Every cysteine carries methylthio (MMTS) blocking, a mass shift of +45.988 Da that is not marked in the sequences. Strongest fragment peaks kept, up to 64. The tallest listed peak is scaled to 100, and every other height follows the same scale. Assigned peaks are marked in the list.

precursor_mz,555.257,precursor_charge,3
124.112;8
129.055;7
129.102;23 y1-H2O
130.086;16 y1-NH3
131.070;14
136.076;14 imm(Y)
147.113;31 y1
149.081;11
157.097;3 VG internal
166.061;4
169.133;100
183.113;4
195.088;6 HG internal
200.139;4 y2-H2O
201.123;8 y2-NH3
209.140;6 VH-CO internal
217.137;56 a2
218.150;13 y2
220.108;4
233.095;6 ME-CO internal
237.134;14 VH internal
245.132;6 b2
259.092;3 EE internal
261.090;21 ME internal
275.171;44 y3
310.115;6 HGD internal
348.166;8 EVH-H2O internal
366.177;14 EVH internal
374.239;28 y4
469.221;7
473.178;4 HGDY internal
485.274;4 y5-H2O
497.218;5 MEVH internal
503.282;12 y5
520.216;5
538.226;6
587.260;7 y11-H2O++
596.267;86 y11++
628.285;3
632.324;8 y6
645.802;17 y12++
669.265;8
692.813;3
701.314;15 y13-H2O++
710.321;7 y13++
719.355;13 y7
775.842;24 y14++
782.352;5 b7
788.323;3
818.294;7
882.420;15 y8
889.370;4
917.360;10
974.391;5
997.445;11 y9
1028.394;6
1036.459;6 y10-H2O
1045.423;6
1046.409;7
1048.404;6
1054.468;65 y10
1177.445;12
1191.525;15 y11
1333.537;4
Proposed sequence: LMEVHGDYSEEVGAK (very high, 99%)
Molecular formula: C71H110N18O26S; Calculated mass: 1662.7559 Da; Matched intensity: 72%; Bonds covered: 14 of 14; Precursor neutral mass: 1662.749 Da; Order not shown by the fragments: none

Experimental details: Taxonomy: Marchantia polymorpha. Digestion of the proteins employed trypsin. The fragmentation method was HCD, and the measurements were made on Orbitrap Exploris 480.